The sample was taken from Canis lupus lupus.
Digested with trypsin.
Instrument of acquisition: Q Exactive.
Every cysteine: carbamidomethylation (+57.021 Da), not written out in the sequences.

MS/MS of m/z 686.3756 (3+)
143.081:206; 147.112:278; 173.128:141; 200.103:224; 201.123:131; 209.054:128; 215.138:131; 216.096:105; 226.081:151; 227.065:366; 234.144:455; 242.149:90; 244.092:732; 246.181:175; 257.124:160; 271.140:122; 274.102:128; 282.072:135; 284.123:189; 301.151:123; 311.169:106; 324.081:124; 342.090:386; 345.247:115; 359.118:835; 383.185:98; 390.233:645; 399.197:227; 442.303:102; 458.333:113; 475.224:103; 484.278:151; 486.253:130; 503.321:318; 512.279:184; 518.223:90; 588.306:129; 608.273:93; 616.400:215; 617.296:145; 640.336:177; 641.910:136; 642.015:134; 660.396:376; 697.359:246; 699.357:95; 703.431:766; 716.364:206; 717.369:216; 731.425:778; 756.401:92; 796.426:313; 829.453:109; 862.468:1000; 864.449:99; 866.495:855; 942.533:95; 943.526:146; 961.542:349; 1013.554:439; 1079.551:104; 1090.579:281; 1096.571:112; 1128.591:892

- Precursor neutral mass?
  2056.105 Da; that is (m/z − 1.00728) times 3.

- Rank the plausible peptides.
  * AAGAQIQGVK[Carbamyl]EVMASDLVVK | highly likely, 90%

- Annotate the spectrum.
  147.11: y1+
246.18: y2+
345.25: y3+
173.13: y3++
458.33: y4+
660.40: y6+
731.43: y7+
862.47: y8+
961.54: y9+
1090.58: y10+
143.08: b2+
200.10: b3+
271.14: b4+
399.20: b5+
512.28: b6+
640.34: b7+
697.36: b8+
796.43: b9+
1096.57: b11+
699.36: b14++
943.53: y9-H2O+
1079.55: b11-NH3+
257.12: int. GAQ
274.10: int. ASD